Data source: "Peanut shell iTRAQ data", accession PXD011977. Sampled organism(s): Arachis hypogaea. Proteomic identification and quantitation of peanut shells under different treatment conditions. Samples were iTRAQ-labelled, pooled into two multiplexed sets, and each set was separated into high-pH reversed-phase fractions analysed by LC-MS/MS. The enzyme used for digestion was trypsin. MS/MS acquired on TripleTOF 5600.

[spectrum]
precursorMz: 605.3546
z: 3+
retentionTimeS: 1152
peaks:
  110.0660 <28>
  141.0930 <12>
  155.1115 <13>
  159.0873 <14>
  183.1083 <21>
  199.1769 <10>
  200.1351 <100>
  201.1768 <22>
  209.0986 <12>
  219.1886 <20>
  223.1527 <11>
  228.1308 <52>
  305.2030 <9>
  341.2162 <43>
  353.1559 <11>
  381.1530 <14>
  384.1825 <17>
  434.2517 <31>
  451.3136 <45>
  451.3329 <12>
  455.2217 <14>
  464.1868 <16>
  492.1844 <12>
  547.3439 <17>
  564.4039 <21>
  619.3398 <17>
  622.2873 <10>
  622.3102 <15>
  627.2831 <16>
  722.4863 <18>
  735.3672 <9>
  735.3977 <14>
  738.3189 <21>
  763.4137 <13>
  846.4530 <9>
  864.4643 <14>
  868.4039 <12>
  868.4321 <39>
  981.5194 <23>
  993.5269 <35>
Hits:
1. [iTRAQ8plex]-EISETEVSALK[iTRAQ8plex], 99%
Molecular formula: C65[13C]14H136N18[15N]2O27; Precursor error: +6.9 ppm; Share of listed intensity explained: 18%
Annotation:
451.3136,y1+
434.2517,b1+
564.4039,y2+
547.3439,b2+
864.4643,b5+
763.4137,b4+
846.4530,b5-H2O+